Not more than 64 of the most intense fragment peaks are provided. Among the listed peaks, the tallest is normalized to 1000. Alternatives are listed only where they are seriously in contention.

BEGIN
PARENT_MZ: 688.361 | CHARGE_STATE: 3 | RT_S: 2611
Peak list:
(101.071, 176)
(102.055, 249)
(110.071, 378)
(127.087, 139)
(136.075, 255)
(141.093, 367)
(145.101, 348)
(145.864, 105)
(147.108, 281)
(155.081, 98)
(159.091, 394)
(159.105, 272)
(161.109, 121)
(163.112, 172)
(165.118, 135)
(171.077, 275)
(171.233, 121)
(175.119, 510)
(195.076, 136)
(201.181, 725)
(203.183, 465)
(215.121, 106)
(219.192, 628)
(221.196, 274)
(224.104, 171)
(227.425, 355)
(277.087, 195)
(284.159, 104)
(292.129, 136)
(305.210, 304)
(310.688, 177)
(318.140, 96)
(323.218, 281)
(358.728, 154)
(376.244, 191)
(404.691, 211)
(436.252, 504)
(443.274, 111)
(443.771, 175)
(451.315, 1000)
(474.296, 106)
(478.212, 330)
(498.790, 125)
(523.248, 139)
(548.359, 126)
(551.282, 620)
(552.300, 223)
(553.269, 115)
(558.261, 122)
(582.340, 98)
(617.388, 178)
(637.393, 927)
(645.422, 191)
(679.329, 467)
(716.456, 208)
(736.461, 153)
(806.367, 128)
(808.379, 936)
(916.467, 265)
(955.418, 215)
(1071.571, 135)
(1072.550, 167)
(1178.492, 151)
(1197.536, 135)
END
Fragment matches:
451.315 y1 +K(+304.21)
637.393 y2 +W
736.461 y3 +V
436.252 b1 +(+304.21)-M
551.282 b2 +D
679.329 b3 +Q
808.379 b4 +E
955.418 b5 +M(+15.99)
310.688 y2-NH3 2+
101.071 imm. Q
102.055 imm. E
159.091 imm. W
305.210 tag ion
Best hit: (+304.21)-MDQEM(+15.99)ATSLVWK(+304.21)
Confidence: near certain
Not ruled out: nothing close
PTMs: an iTRAQ 8-plex tag on the N-terminus, oxidation on M5 and an iTRAQ 8-plex tag on K12
Elemental formula: C76[13C]14H147N21[15N]2O27S2
Calculated monoisotopic mass: 2062.0689 Da
Intensity explained: 36%
Measured neutral mass: 2062.061 Da

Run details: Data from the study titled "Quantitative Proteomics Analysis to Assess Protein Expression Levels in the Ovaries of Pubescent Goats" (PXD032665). Sample: Capra hircus. The sample: strain: Anhui white goat; material: ovary; itraq mix: prepubertal and pubertal ovaries. The protease here was trypsin. Acquisition instrument: Q Exactive HF.